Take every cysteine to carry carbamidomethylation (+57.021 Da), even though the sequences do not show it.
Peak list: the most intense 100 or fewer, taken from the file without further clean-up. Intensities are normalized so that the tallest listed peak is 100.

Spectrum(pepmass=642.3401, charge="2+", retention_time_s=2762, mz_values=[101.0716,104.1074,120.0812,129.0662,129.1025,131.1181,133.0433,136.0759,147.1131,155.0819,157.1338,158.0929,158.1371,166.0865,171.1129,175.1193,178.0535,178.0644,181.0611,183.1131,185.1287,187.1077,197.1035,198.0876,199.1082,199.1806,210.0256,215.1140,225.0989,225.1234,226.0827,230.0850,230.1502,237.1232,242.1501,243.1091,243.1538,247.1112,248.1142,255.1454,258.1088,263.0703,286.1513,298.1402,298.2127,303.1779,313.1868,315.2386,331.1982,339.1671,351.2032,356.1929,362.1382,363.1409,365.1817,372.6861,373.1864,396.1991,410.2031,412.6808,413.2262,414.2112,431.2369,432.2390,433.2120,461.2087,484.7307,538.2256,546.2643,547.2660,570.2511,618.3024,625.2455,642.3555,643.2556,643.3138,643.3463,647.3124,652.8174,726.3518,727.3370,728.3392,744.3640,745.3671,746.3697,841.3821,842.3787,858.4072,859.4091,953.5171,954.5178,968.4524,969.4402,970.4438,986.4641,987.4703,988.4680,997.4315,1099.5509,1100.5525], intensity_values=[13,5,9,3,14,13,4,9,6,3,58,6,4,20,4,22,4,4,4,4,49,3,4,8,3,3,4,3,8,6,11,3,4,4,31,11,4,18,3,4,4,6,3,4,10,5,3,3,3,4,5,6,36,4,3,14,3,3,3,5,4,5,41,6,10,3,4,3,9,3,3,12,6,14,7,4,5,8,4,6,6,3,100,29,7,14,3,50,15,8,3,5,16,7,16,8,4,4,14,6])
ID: AIIQNPTDQQR
Confidence: 99%
Modified residues: none
Formula: C53H90N18O19
Calculated monoisotopic mass: 1282.6630 Da
Precursor mass error: +2.1 ppm
Bond coverage: 9 of 10
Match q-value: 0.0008
Measured neutral mass: 1282.666 Da
Order not shown by the fragments: A1-I2
Fragment matches:
101.07	immonium Q
157.13	a2
158.09	y1-17
158.14	a2 isotope
171.11	internal-PT-28
175.12	y1
185.13	b2
199.11	internal-PT
215.11	internal-QN-28
242.15	internal-IQ
243.11	internal-QN
243.15	internal-IQ isotope
286.15	y2-17
298.21	b3
303.18	y2
356.19	internal-IQN
372.69	y6^2
373.19	y6^2 isotope
413.23	y3-18
414.21	y3-17
431.24	y3
432.24	y3 isotope
484.73	y8-18^2
546.26	y4
547.27	y4 isotope
570.25	internal-PTDQQ
647.31	y5
726.35	y6-18
727.34	y6-17
728.34	y6-17 isotope
744.36	y6
745.37	y6 isotope
746.37	y6 2nd isotope
841.38	y7-17
842.38	y7-17 isotope
858.41	y7
859.41	y7 isotope
968.45	y8-18
969.44	y8-17
970.44	y8-17 isotope
986.46	y8
987.47	y8 isotope
988.47	y8 2nd isotope
1099.55	y9
1100.55	y9 isotope

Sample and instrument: Conditions of this sample: organism: Montipora capitata; material: coral tissue and skeletal matrix. Digest: trypsin. Spectra were recorded on Q Exactive using HCD fragmentation.